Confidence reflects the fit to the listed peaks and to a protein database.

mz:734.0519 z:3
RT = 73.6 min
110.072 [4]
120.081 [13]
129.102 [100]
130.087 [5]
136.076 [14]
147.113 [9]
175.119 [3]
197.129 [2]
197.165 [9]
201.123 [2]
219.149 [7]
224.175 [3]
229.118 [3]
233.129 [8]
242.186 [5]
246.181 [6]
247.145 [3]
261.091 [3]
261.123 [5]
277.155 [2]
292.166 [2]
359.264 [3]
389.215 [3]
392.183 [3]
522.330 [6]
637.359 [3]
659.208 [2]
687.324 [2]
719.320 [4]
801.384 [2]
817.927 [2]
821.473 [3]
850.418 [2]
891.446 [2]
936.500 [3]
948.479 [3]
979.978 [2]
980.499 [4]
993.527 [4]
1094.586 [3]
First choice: KIPYKGGNTM(ox)TGDAIDYLVK (very high)
Chemical formula: C98H158N24O31S
Mass error: +4.2 ppm
Explained intensity: 66%
From protein: Collagen alpha-1(XII) chain (COL12A1, Q99715)
Location: 209-228
Explained peaks: [(129.102, "y1-H2O"), (136.076, "Imm-Y"), (147.113, "y1"), (522.330, "y4"), (246.181, "y2"), (130.087, "y1-NH3"), (242.186, "b2"), (993.527, "y9"), (637.359, "y5"), (389.215, "PYK internal"), (936.500, "y8"), (359.264, "y3"), (392.183, "IDY internal"), (224.175, "b2-H2O"), (1094.586, "y10"), (821.473, "y7"), (979.978, "y18++")]

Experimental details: Sample origin: Homo sapiens. Experimental condition: material: primary fibroblasts; treatment: untreated control; extract: nuclear protein fraction; method: LC-MS/MS Q Exactive, data-dependent, label-free. Digest: trypsin. Note that fragmentation was by HCD.